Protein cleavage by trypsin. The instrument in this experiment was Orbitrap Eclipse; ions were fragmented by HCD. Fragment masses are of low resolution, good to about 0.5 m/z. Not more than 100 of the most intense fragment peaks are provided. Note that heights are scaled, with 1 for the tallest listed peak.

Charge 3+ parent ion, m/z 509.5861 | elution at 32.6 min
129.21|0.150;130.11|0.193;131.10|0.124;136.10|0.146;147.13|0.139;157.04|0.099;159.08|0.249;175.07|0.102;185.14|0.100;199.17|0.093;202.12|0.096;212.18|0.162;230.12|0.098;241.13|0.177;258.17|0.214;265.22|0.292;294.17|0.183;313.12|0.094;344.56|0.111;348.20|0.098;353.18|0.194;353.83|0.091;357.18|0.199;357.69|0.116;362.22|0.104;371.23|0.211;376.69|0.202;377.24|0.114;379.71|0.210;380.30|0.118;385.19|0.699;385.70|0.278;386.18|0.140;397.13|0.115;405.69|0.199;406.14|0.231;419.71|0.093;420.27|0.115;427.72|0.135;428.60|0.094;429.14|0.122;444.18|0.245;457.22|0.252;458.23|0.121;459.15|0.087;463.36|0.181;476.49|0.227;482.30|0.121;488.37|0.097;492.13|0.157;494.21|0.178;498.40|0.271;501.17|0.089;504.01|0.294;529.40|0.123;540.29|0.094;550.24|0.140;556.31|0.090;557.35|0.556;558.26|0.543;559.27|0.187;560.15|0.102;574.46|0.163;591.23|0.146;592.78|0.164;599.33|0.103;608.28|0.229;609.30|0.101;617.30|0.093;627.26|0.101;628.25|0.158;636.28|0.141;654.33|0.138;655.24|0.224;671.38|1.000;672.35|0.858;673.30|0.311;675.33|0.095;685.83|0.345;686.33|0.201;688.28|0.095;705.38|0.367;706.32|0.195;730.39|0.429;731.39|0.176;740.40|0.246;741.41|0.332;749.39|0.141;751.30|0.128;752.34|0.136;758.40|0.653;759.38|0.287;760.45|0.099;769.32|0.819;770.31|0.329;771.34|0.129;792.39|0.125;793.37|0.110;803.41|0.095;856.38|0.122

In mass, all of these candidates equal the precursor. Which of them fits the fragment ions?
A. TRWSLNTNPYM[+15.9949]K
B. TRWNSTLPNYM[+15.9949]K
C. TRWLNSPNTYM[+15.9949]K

C fits best.

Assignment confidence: 99%
Peak labels:
mz,ion
136.10,immonium Y
147.13,y1
159.08,immonium W
241.13,b2-NH3
258.17,b2
294.17,y2
379.71,b6²⁺
385.19,y6²⁺
444.18,b3
457.22,y3
540.29,y4-H2O or b4-NH3
557.35,b4
558.26,y4
559.27,y4+i
617.30,b10²⁺
654.33,y5-H2O or b5-NH3
655.24,y5-NH3
671.38,b5
672.35,y5
673.30,y5+i
758.40,b6
759.38,b6+i
769.32,y6
770.31,y6+i
856.38,y7